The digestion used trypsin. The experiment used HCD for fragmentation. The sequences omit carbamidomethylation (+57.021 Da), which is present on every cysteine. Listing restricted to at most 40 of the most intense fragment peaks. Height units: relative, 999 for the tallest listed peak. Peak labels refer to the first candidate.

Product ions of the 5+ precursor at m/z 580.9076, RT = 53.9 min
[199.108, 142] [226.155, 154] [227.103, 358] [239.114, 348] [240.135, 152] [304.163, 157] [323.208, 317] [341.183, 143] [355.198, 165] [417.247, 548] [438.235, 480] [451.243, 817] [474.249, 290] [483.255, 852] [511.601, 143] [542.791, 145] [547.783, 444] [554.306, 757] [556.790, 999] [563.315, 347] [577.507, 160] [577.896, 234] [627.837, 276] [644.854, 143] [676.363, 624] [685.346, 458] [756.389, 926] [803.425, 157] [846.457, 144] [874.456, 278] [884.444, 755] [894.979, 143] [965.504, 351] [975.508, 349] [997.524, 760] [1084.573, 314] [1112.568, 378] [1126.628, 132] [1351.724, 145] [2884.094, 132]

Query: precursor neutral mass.
2899.502 Da, where the mass equals 5 times (m/z − 1.00728).

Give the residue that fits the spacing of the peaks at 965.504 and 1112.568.
Gap of 147.064 observed, consistent with residue mass 147.068 for phenylalanine (F).

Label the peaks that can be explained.
304.163 [y2]; 417.247 [y3]; 554.306 [y4]; 685.346 [y5]; 756.389 [y6]; 884.444 [y7]; 997.524 [y8]; 563.315 [y9++]; 627.837 [y10++]; 1351.724 [y11]; 676.363 [y11++]; 451.243 [y11+++]; 846.457 [y14++]; 894.979 [y15++]; 239.114 [b2]; 965.504 [b8]; 483.255 [b8++]; 1112.568 [b9]; 556.790 [b9++]; 474.249 [b8-H2O++]; 547.783 [b9-H2O++]; 1084.573 [a9]; 577.507 [prec-NH3^5]; 199.108 [int PT]; 226.155 [int PK]; 227.103 [int PE]; 323.208 [int PPK]; 341.183 [int PKD]; 355.198 [int PEK]; 438.235 [int PPKD]

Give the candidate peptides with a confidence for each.
HTQIRPTMFPPKDPEKLQAMHLER, probability 99%

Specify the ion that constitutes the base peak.
You are looking at b9++ at m/z 556.790, which corresponds to the first 9 residues (HTQIRPTMF), charge 2+.

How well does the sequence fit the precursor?
Since the calculated m/z is 580.9063, the error works out to +2.3 ppm.